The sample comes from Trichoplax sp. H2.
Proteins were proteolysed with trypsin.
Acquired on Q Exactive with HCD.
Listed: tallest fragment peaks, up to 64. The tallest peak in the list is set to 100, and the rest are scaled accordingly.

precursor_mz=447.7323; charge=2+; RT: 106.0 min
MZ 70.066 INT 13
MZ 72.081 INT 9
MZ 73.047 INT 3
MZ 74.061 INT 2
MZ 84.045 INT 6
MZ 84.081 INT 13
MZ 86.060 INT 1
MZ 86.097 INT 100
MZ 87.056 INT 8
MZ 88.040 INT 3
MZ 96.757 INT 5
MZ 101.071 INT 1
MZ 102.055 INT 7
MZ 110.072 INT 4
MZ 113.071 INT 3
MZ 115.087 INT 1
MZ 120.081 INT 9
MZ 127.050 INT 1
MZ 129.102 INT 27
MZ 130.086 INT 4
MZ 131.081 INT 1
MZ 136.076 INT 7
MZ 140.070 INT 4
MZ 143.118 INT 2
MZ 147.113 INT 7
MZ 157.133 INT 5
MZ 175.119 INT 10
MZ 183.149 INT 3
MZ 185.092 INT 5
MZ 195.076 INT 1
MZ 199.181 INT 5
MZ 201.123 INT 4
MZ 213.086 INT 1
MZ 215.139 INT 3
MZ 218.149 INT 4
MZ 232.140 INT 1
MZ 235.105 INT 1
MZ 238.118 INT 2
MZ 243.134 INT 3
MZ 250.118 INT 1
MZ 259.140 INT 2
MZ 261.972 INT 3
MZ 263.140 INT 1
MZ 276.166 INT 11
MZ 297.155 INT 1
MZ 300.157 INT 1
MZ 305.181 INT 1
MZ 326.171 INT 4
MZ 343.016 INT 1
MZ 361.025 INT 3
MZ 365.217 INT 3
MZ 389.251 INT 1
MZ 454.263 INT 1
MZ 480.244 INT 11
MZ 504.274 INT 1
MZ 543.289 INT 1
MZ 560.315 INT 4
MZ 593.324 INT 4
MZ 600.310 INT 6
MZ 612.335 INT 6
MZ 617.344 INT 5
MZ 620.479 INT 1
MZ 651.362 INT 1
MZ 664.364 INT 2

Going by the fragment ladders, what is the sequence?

Precursor at m/z 447.7323 and 2+, hence neutral mass 893.450 Da.

The y series is read from the C-terminus and starts from water plus a proton (19.018):
y1 147.113: +128.095 = K
y2 218.149: +71.036 = A
y3 365.217: +147.068 = F
y4 480.244: +115.027 = D
y5 593.324: +113.080 = L/I
y6 664.364: +71.040 = A
From the last y ion to the intact peptide (MH+): 230.09 = maybe E + T, or M + V; order not shown

Putting the steps together: [230.09 Da]ALDFAK. This is not a full sequence. Read L as L or I.

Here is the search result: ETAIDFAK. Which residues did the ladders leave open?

230.09 = ET (calculated 230.090)
Peptide mass: 893.449 Da (calculated).

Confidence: near certain, 99%
Peak labels: 147.11 is y1, 218.15 is y2, 365.22 is y3, 480.24 is y4, 593.32 is y5, 664.36 is y6, 129.10 is y1-18, 130.09 is y1-17, 201.12 is y2-17, 213.09 is b2-18, 102.06 is a1, 300.16 is internal AID, 74.06 is Imm-T, 84.05 is Imm-E-18, 84.08 is Imm-K-17, 86.10 is Imm-L/I, 88.04 is Imm-D, 120.08 is Imm-F